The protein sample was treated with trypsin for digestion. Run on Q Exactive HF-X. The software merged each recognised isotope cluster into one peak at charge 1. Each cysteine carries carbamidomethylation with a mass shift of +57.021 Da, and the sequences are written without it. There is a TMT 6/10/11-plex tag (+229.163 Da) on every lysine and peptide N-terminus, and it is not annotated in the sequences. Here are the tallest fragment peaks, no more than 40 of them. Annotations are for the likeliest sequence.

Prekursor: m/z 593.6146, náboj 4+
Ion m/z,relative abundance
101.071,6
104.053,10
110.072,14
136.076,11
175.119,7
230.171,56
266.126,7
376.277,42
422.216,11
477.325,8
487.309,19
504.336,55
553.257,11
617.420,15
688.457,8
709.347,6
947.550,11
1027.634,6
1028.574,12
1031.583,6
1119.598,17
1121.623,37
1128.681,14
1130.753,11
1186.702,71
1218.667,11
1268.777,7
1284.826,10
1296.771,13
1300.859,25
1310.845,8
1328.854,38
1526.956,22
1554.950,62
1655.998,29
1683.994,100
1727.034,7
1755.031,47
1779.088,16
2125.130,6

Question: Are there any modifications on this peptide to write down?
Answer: No.

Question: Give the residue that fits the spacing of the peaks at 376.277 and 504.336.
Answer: The interval measures 128.059 and matches glutamine (Q), residue mass 128.059.

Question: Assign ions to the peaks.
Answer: 376.277: y1 | 504.336: y2 | 617.420: y3 | 688.457: y4 | 1130.753: b4 | 1328.854: b6 | 1554.950: b8 | 1683.994: b9 | 1755.031: b10 | 487.309: y2-NH3 | 1310.845: b6-H2O | 1300.859: a6 | 1526.956: a8 | 1655.998: a9 | 1727.034: a10 | 101.071: Imm-Q | 230.171: tag ion

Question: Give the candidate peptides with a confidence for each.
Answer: KEKGPTPEEAIQK - very strong, 99%

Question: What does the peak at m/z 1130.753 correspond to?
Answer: The annotation at m/z 1130.753 is b4, which stands for the first 4 residues (KEKG), charge 1+.

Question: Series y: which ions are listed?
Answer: y1, y2, y3 and y4.

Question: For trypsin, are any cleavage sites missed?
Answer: 2 altogether: after K1 and K3.

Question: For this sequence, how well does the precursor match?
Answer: Taking 593.6146 as the calculated m/z, the error equals 0.0 ppm.